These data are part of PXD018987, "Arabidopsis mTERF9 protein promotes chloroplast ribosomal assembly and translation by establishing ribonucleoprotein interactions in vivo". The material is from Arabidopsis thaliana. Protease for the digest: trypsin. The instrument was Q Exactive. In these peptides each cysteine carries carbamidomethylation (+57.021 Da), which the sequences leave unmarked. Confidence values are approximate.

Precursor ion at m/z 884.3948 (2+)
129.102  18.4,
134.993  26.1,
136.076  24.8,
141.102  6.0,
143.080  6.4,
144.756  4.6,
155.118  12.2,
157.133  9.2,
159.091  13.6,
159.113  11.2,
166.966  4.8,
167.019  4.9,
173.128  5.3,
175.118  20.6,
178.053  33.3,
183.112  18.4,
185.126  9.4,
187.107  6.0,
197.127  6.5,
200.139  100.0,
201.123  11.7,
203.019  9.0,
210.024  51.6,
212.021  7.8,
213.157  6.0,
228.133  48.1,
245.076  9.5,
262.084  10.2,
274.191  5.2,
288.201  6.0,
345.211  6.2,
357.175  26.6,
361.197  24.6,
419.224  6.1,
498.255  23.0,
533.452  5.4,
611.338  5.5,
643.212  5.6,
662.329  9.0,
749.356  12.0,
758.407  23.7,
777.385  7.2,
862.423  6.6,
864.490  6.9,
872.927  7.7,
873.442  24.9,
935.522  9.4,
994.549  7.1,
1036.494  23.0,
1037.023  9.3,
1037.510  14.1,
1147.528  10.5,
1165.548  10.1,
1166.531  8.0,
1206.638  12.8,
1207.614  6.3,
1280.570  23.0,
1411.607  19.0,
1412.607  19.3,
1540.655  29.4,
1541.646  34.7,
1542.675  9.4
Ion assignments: 175.118: y(1) +R; 361.197: y(2) +W; 498.255: y(3) +H; 611.338: y(4) +L; 758.407: y(5) +F; 873.442: y(6) +D; 1036.494: y(7) +Y; 1165.548: y(8) +E; 1280.570: y(9) +D; 1411.607: y(10) +M; 1540.655: y(11) +E; 228.133: b(2) +NI; 357.175: b(3) +E; 1147.528: y(8)-H2O; 200.139: a(2); 245.076: DE internal; 136.076: imm. Y; 159.091: imm. W; 1412.607: y(10) iso1; 1541.646: y(11) iso1
Peptide matches:
#1 NIEMDEYDFLHWR - confident
PTMs: none
Theoretical neutral mass: 1766.7723 Da
Explained intensity: 54%
Cleavages seen: 11 of 12
Precursor neutral mass: 1766.775 Da